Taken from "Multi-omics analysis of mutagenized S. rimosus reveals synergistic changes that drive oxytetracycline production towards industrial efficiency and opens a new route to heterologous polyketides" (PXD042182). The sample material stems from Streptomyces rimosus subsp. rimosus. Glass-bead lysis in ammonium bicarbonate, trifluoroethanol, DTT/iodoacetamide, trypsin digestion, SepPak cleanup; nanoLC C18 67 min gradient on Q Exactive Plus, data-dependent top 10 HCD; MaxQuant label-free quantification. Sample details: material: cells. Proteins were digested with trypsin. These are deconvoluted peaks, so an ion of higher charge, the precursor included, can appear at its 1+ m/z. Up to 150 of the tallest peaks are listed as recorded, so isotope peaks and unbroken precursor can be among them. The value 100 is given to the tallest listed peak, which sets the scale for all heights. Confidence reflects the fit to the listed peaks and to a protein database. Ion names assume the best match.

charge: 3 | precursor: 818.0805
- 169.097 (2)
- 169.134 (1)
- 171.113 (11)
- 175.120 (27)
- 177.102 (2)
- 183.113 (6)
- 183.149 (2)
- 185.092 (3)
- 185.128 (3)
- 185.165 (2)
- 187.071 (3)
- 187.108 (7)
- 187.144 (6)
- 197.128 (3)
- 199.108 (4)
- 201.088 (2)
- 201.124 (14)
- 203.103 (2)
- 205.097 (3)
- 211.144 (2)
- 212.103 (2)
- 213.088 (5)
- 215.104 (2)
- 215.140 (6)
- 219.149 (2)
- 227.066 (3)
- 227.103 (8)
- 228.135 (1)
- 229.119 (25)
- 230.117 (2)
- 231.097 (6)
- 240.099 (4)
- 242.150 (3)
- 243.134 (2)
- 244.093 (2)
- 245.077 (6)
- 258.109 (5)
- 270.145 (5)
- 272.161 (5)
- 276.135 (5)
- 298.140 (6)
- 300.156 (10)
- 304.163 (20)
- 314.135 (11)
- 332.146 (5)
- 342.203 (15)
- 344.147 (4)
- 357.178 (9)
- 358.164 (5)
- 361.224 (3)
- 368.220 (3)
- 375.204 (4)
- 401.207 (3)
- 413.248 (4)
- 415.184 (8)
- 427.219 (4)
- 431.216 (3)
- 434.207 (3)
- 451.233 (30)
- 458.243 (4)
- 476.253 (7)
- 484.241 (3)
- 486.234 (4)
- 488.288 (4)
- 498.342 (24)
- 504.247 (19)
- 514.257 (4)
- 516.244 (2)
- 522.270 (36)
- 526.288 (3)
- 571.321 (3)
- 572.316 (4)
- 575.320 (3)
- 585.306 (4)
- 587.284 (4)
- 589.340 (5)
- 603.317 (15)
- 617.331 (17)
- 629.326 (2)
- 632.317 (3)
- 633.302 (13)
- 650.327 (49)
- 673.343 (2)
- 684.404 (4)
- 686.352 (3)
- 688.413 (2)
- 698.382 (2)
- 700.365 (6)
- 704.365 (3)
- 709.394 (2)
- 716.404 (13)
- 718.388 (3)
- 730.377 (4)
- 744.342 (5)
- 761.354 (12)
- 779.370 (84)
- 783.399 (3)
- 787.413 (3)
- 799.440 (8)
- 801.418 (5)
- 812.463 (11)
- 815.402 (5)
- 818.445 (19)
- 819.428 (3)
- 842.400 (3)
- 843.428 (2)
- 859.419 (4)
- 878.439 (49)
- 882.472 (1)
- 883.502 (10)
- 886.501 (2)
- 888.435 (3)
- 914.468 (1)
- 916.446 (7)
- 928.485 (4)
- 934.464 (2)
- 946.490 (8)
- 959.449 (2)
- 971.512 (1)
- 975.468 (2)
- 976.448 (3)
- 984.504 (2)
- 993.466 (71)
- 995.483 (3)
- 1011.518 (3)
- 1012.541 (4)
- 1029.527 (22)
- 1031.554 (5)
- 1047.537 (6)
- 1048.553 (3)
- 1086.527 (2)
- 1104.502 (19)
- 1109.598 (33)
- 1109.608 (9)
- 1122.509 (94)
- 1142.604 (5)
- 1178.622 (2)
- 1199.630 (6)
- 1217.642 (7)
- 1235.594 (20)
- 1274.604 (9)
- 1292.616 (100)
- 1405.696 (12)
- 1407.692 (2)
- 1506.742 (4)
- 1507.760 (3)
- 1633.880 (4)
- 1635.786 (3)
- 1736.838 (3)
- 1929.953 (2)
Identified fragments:
m/z 171.113: int(IG)
m/z 175.120: y1
m/z 177.102: int(GF-CO)
m/z 185.128: int(LA)
m/z 187.108: int(DV-CO)
m/z 187.144: int(TI-CO)
m/z 197.128: int(TI-H2O)
m/z 201.124: a2
m/z 203.103: int(TE-CO)
m/z 205.097: int(GF)
m/z 213.088: int(TE-H2O)
m/z 215.104: int(DV)
m/z 215.140: int(TI)
m/z 227.066: int(ED-H2O)
m/z 229.119: b2
m/z 231.097: int(TE)
m/z 240.099: int(EQ-H2O)
m/z 242.150: int(LAG)
m/z 243.134: int(IE)
m/z 245.077: int(ED)
m/z 258.109: int(EQ)
m/z 272.161: int(TIG)
m/z 276.135: int(AGF)
m/z 300.156: int(DLA)
m/z 304.163: y2
m/z 314.135: int(TET-H2O)
m/z 332.146: int(TET)
m/z 342.203: b3
m/z 344.147: int(EDV)
m/z 357.178: int(VEQ)
m/z 358.164: int(IED)
m/z 375.204: int(AGFV)
m/z 401.207: int(ETIG)
m/z 415.184: int(GIED)
m/z 431.216: int(VTET)
m/z 434.207: y3-NH3
m/z 451.233: y3
m/z 522.270: y4
m/z 589.340: a6
m/z 617.331: b6
m/z 632.317: y5-H2O
m/z 633.302: y5-NH3
m/z 650.327: y5
m/z 698.382: b7-H2O
m/z 716.404: b7
m/z 761.354: y6-H2O
m/z 779.370: y6
m/z 799.440: b8-H2O
m/z 878.439: y7
m/z 928.485: b9-H2O
m/z 946.490: b9
m/z 976.448: y8-NH3
m/z 993.466: y8
m/z 1029.527: b10-H2O
m/z 1047.537: b10
m/z 1104.502: y9-H2O
m/z 1122.509: y9
m/z 1142.604: b11-H2O
m/z 1199.630: b12-H2O
m/z 1217.642: b12
m/z 1235.594: y10
m/z 1274.604: y11-H2O
m/z 1292.616: y11
m/z 1405.696: y12
m/z 1506.742: y13
m/z 1635.786: y14
m/z 1736.838: y15
ID: IDLAGFVTETIGIEDVEQAFER
Probability correct: 0.99
Molecular formula: C109H170N26O38
Precursor mass error: +1.1 ppm
Explained intensity: 72%
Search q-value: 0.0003
Observed mass: 2451.220 Da